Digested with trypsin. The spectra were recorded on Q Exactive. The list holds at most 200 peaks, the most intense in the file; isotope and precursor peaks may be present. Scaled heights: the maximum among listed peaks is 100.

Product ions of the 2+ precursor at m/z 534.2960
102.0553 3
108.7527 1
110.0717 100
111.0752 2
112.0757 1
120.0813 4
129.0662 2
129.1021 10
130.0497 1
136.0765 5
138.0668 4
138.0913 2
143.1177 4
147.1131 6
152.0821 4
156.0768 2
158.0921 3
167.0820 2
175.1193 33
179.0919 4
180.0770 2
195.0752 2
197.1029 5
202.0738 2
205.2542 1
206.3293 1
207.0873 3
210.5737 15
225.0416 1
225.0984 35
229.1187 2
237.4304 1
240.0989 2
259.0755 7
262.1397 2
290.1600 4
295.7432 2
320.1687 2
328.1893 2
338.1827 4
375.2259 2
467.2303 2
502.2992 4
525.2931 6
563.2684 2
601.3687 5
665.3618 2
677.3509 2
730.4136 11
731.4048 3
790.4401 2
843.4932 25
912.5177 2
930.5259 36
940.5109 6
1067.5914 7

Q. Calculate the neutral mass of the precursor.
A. Neutral mass = 2 × (m/z − 1.00728) = 1066.577 Da.

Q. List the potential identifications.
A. HSIEVVIDR (0.99)

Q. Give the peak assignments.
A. 175.1193 [y1], 502.2992 [y4], 601.3687 [y5], 730.4136 [y6], 843.4932 [y7], 930.5259 [y8], 225.0984 [b2], 338.1827 [b3], 467.2303 [b4], 665.3618 [b6], 158.0921 [y1-NH3], 912.5177 [y8-H2O], 207.0873 [b2-H2O], 320.1687 [b3-H2O], 197.1029 [a2], 525.2931 [prec-H2O²⁺], 1067.5914 [prec], 229.1187 [EV internal], 328.1893 [EVV internal], 102.0553 [imm E], 110.0717 [imm H], 111.0752 [imm H M+1]

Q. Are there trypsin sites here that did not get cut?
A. It has none.

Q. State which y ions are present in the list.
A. y1, y4, y5, y6, y7 and y8.